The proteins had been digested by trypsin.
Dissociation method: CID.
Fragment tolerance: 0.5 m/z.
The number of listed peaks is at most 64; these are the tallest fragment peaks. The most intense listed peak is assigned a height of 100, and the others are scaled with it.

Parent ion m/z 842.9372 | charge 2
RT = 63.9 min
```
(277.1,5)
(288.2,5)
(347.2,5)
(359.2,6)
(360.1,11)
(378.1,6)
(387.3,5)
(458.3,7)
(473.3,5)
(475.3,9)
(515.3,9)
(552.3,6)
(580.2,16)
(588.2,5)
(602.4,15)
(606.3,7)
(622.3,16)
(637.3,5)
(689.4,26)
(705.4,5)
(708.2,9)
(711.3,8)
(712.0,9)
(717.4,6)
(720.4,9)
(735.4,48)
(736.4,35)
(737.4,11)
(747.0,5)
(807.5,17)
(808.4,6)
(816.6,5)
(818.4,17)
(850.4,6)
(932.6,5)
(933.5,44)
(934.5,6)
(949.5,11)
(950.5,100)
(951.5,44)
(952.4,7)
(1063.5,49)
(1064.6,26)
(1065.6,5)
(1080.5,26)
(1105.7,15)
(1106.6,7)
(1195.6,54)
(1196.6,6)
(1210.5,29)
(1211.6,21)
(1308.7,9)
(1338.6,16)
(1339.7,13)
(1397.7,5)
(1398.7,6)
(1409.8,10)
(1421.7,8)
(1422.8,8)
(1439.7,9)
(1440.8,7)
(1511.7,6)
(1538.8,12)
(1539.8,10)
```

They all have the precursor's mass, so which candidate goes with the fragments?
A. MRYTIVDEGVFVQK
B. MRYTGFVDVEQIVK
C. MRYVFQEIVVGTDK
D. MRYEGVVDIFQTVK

It's D: MRYEGVVDIFQTVK. b and y ions matched to peaks: 6 for A, 7 for B, 4 for C and 20 for D.

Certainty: 0.99
Ions assigned: {"b2": 288.2, "y3": 347.2, "y4-NH3": 458.3, "y4": 475.3, "a4": 552.3, "b4": 580.2, "y5": 622.3, "b5": 637.3, "y6-H2O": 717.4, "b12(2+)": 720.4, "y6": 735.4, "b7-NH3": 818.4, "y7": 850.4, "b8-NH3": 933.5, "b8-NH3 M+1": 934.5, "y8": 949.5, "b8": 950.5, "b8 M+1": 951.5, "b9": 1063.5, "b9 M+1": 1064.6, "y10": 1105.7, "y10 M+1": 1106.6, "b10": 1210.5, "b10 M+1": 1211.6, "b11": 1338.6, "b11 M+1": 1339.7, "y12": 1397.7, "b12-H2O": 1421.7, "b12-NH3": 1422.8, "b12": 1439.7, "b12 M+1": 1440.8, "b13": 1538.8, "b13 M+1": 1539.8}